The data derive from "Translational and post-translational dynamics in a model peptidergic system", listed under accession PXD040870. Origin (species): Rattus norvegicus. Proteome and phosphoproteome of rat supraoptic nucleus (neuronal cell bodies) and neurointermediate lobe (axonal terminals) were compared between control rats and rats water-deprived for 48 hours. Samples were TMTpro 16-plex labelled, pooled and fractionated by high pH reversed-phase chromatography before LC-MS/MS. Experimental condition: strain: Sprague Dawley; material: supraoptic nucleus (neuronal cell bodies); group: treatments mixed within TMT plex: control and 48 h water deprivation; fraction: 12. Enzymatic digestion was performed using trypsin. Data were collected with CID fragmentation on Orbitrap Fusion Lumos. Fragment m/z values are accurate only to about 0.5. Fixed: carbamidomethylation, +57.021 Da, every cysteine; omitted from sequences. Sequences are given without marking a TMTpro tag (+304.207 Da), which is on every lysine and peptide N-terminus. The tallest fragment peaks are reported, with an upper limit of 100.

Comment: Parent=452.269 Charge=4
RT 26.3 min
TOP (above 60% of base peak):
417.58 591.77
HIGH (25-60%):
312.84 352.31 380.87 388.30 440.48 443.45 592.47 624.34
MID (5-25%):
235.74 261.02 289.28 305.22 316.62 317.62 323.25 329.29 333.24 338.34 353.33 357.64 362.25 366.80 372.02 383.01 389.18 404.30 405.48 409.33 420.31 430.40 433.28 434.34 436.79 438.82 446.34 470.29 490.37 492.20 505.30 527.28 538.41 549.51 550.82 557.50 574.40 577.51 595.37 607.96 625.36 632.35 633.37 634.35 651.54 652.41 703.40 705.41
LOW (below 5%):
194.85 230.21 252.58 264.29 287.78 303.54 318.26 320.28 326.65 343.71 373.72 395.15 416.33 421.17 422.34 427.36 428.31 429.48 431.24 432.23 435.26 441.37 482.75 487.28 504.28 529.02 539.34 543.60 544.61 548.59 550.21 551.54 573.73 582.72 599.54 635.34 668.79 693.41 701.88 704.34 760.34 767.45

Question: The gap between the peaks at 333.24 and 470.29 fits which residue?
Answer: Spacing 137.05 -> histidine (H), residue mass 137.06.

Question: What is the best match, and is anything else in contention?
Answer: VTSTGKPGHASR
ID confidence: high

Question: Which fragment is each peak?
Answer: {"591.77": "b6^2", "624.34": "y6", "312.84": "y6^2", "592.47": "b3", "557.50": "y8^2", "625.36": "y6+i", "404.30": "b1", "235.74": "y4^2", "527.28": "y5", "607.96": "y9^2", "505.30": "b2", "574.40": "b3-H2O", "470.29": "y4", "333.24": "y3"}